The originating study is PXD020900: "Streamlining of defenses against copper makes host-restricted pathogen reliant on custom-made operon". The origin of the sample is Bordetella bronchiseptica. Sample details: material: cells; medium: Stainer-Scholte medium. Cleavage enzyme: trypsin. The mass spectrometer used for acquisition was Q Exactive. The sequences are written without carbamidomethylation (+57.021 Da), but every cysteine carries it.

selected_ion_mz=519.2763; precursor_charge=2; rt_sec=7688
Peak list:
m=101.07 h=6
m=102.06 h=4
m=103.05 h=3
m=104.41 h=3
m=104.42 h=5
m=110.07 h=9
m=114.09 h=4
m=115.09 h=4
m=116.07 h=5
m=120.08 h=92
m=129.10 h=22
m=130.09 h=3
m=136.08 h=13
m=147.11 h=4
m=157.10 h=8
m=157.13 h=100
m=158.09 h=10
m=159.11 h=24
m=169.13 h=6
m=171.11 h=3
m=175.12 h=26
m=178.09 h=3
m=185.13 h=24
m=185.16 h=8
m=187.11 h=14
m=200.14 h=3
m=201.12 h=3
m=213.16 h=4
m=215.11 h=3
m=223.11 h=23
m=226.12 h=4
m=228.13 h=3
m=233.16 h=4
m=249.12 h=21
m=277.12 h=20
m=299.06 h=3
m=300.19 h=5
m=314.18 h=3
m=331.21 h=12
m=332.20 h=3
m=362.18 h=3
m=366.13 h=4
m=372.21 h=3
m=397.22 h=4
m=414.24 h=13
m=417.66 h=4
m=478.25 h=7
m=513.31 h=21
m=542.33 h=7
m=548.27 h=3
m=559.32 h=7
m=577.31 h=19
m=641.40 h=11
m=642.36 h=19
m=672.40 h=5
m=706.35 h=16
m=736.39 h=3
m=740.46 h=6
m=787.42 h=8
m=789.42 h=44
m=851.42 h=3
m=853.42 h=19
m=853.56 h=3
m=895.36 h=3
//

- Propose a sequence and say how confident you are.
  AIFEVM(ox)GVR (near certain)

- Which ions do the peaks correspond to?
  m/z 102.06: E immonium
m/z 120.08: F immonium
m/z 129.10: internal GV-28
m/z 157.10: internal GV
m/z 157.13: a2
m/z 158.09: y1-17
m/z 175.12: y1
m/z 185.13: b2
m/z 249.12: internal FE-28
m/z 277.12: internal FE
m/z 314.18: b3-18
m/z 331.21: y3
m/z 332.20: b3
m/z 414.24: y4-64
m/z 478.25: y4
m/z 513.31: y5-64
m/z 577.31: y5
m/z 642.36: y6-64
m/z 706.35: y6
m/z 789.42: y7-64
m/z 853.42: y7

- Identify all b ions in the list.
  b2 and b3.

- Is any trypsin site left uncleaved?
  No site was missed.

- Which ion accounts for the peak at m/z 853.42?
  You are looking at y7 at m/z 853.42, which corresponds to the last 7 residues (FEVMGVR), charge 1+.